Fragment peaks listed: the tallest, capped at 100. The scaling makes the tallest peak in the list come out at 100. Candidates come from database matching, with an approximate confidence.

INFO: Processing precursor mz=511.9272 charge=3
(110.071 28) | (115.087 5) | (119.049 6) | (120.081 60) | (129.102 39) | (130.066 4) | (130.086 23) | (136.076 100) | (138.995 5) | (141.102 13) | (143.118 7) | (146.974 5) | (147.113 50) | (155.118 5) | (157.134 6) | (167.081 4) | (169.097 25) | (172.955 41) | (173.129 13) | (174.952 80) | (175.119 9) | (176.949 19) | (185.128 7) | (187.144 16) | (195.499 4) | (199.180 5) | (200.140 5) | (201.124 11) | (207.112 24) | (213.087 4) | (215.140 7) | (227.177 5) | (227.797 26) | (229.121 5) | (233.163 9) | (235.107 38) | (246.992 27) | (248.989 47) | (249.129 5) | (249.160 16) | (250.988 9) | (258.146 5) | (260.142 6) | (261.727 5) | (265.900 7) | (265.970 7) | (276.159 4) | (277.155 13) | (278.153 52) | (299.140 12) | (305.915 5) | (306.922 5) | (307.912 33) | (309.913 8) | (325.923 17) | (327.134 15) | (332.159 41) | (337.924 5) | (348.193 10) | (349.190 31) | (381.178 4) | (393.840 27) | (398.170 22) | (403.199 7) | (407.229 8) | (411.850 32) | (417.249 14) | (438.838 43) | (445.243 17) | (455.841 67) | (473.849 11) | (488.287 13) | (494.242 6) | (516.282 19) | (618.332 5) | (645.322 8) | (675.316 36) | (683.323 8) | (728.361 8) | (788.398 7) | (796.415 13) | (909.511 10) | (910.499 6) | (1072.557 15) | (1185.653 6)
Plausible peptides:
1. PAYLAETLYYAMK, probability 0.99
PTMs: none
Precursor mass error: +0.8 ppm
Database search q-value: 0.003
Protein: Annexin A5 (Anxa5, P48036)
Protein positions: 246-258
Protein's organism: Mus musculus
Termini: one end was not made by the enzyme
Order taken from the database: P1-A2
Peak annotations: 147.113 is y1+ +K, 278.153 is y2+ +M, 349.190 is y3+ +A, 675.316 is y5+ +YY, 788.398 is y6+ +L, 169.097 is b2+ +PA, 332.159 is b3+ +Y, 445.243 is b4+ +L, 516.282 is b5+ +A, 645.322 is b6+ +E, 129.102 is y1-H2O+, 130.086 is y1-NH3+, 260.142 is y2-H2O+, 494.242 is y4-H2O+, 728.361 is b7-H2O+, 141.102 is a2+, 417.249 is a4+, 488.287 is a5+, 348.193 is int(AYL), 398.170 is int(YYA), 136.076 is imm Y

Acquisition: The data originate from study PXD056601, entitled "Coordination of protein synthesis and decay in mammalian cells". Taxon: Mus musculus. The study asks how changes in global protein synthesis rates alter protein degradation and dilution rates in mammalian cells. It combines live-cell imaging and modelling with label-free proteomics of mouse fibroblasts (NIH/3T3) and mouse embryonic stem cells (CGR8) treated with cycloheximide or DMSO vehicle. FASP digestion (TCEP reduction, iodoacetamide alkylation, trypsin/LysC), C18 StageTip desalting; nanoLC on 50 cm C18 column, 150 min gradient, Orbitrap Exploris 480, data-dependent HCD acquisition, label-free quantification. The peptides come from proteins digested with trypsin. The measurements used Orbitrap Exploris 480 as the mass spectrometer and HCD for fragmentation.